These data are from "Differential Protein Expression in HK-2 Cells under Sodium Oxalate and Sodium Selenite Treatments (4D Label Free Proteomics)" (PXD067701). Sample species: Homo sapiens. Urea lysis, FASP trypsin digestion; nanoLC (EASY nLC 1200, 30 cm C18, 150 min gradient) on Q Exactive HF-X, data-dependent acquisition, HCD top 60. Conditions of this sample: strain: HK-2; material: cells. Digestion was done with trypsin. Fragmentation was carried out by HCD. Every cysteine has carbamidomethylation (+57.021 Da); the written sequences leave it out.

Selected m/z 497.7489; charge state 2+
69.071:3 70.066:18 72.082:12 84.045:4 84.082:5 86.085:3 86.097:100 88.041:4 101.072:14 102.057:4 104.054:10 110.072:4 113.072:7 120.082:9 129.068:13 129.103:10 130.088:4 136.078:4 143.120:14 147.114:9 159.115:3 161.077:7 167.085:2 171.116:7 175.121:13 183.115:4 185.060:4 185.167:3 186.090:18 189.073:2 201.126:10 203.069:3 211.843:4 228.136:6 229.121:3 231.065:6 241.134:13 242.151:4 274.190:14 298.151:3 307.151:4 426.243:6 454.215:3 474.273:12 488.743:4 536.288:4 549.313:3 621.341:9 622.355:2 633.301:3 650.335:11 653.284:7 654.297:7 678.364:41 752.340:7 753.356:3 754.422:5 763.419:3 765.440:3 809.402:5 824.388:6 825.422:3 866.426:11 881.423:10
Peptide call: GAGMGFGLER
Certainty: confident, 99%
PTMs: none | Elemental formula: C42H67N13O13S | Theoretical neutral mass: 993.4702 Da | Error: +13.1 ppm | Cleavages seen: 6 of 9 | Observed mass: 993.483 Da | Residues the ladder does not order: G1-A2, G7-E9
Annotation:
ion	m/z
imm. L/I	86.097
y6	678.364
b3	186.090
a2	101.072
internal GL-CO	143.120
b2	129.068
y1	175.121
y4	474.273
y8	866.426
imm. M	104.054
imm. F	120.082
y5	621.341
internal GL	171.116
internal GM-CO	161.077
y7	809.402
parent-H2O++	488.743
imm. E	102.057
imm. E-H2O	84.045
internal GM	189.073